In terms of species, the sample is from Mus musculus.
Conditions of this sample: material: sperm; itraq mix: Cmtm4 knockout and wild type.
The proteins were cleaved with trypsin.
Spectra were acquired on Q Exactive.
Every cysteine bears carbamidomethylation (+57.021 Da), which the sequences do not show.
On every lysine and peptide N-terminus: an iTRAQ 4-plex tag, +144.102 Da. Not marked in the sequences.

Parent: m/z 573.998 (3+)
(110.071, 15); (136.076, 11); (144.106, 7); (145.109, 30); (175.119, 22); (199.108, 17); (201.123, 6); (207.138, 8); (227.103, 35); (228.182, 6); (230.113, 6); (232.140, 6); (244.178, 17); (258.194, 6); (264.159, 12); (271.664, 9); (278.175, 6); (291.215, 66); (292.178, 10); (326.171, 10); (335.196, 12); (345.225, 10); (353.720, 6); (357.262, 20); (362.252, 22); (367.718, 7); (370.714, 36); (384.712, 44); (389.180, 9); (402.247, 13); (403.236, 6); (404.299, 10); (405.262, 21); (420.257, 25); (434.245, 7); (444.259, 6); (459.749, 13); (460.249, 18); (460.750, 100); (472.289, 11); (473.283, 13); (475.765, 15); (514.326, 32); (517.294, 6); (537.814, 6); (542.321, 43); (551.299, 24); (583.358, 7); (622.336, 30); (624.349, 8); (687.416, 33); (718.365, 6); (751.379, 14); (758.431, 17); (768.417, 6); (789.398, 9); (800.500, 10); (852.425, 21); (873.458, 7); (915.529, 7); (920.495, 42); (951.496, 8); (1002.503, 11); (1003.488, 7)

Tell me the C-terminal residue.
Arginine (R)

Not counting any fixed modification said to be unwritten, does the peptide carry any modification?
None.

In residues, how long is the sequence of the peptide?
The peptide has 13 residues.

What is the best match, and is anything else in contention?
KETSADILTQIGR
Assignment confidence: very strong

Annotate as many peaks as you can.
* 460.750 = b6^2
* 920.495 = b6
* 687.416 = y6
* 145.109 = cleaved tag
* 175.119 = y1
* 473.283 = y4
* 345.225 = y3
* 800.500 = y7
* 367.718 = b4^2
* 915.529 = y8
* 232.140 = y2
* 403.236 = b5^2
* 517.294 = b7^2